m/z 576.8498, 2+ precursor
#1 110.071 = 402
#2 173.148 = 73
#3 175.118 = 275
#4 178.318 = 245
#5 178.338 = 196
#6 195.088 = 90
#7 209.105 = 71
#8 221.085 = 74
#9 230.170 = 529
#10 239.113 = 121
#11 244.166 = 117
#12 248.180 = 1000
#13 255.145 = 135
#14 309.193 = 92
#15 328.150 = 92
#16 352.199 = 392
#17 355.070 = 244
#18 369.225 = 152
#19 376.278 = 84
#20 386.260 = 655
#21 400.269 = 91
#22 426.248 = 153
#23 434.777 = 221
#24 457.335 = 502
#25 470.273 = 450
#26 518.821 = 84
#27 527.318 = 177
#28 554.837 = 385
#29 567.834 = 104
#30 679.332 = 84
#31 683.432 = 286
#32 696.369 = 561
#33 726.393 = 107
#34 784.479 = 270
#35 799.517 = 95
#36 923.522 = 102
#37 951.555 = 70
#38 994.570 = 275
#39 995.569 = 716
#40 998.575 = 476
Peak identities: 175.118 is y1, 369.225 is y3, 470.273 is y4, 696.369 is y6, 527.318 is y7^2+, 457.335 is b2, 683.432 is b4, 784.479 is b5, 255.145 is y2-NH3, 352.199 is y3-NH3, 328.150 is int(PET), 230.170 is whole tag
Top hit: VK[TMT6plex]PETPPR (confidence 99%)
Mods: a TMT 6/10/11-plex tag on K2
Molecular formula: C49[13C]4H90N13[15N]O14
Intensity explained: 37%
Backbone bonds with an ion: 5 of 7
Precursor neutral mass: 1151.685 Da
Order not shown by the fragments: P3-E4

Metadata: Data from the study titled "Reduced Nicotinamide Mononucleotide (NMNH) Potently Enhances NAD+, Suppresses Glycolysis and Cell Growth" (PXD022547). The sample was sourced from Homo sapiens. Conditions of this sample: material: cultured cells. Proteolytic enzyme: trypsin. Precursors were fragmented using HCD; instrument: Orbitrap Fusion Lumos.